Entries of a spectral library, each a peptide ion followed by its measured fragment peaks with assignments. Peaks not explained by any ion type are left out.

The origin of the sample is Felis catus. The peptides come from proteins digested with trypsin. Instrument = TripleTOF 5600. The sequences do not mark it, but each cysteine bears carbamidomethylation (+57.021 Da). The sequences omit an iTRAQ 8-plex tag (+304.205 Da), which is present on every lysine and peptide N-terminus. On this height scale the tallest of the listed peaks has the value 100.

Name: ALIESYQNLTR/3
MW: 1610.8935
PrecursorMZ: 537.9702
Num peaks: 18
136.076 46 Y immonium
158.093 8 y1-NH3
175.120 28 y1
228.134 6 internal-NL
276.166 6 y2
305.213 11 cleaved tag
348.254 9 a1
376.247 100 b1
389.255 6 y3
461.337 19 a2
489.334 68 b2
503.289 12 y4
602.426 8 b3
631.354 23 y5
731.459 6 b4
794.419 8 y6
881.443 10 y7
1010.487 10 y8
Certainty: near certain

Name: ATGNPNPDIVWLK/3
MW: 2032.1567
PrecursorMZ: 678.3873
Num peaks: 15
159.092 18 W immonium
212.103 12 internal-NP
213.088 31 internal-PD
286.156 5 internal-VW
305.210 9 cleaved tag
376.243 24 b1
451.310 38 y1
477.294 5 b2
534.319 8 b3
564.406 12 y2
648.358 100 b4
750.470 13 y3
849.557 4 y4
859.465 26 b6
1071.538 21 b8
Certainty: near certain

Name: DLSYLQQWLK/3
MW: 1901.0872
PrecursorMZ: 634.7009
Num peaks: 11
136.076 100 Y immonium
159.091 93 W immonium
420.234 68 b1
451.326 77 y1
564.395 49 y2
602.352 35 b3-H2O
620.356 51 b3
750.468 35 y3
765.394 33 b4-H2O
878.557 17 y4
1152.618 26 b7
Certainty: near certain